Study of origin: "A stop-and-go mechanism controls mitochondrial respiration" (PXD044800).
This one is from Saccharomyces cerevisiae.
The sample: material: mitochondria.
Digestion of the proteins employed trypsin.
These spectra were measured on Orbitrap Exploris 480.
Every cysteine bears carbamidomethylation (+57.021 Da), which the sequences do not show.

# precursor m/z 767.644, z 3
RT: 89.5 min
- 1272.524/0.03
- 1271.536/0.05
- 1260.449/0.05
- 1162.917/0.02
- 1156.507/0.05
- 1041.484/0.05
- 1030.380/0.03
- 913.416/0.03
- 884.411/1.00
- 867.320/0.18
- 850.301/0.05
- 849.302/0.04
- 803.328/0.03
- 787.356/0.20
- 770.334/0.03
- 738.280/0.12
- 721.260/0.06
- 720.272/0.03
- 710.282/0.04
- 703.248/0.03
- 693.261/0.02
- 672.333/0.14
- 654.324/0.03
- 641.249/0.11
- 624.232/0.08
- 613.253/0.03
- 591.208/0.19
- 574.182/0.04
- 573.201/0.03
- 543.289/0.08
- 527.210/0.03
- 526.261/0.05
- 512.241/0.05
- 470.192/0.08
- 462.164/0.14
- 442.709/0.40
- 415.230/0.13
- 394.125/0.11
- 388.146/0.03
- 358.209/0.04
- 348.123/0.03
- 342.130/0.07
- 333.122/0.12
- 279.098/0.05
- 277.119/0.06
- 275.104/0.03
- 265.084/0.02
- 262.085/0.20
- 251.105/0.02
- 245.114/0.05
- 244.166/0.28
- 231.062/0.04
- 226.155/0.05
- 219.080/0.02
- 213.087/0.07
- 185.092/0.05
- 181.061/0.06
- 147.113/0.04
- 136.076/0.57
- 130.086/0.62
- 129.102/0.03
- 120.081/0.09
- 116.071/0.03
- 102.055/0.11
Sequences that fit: none found
Measured neutral mass: 2299.910 Da